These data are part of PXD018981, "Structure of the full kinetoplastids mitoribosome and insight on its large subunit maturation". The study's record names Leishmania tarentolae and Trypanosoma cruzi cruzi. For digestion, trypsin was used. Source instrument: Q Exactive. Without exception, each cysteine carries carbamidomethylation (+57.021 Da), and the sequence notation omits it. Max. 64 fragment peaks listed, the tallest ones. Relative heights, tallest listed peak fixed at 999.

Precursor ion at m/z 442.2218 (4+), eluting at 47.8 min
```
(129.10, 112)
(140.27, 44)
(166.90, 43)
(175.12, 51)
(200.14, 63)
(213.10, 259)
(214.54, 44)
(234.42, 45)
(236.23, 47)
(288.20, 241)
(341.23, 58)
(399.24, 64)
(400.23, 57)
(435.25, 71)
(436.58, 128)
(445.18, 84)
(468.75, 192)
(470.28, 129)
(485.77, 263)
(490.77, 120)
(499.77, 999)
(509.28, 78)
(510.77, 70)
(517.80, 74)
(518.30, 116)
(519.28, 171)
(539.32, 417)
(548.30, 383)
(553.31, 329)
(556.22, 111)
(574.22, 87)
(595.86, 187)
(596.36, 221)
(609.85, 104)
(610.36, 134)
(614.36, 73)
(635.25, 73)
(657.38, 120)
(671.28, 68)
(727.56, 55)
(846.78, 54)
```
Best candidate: RIAEAARTEPPETMHG
Match confidence: very high
Modifications: none | Chemical formula: C73H120N24O25S | Backbone bonds with an ion: 8 of 15 | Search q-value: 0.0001 | Precursor neutral mass: 1764.858 Da | Stretches of unproven order: R1-A3, A5-T8, T13-M14, H15-G16
Ions assigned: y2 213.10; b3 341.23; b8++ 435.25; y4 445.18; b4 470.28; b9-H2O++ 490.77; b9++ 499.77; b10++ 548.30; y5-H2O 556.22; y5 574.22; y6 671.28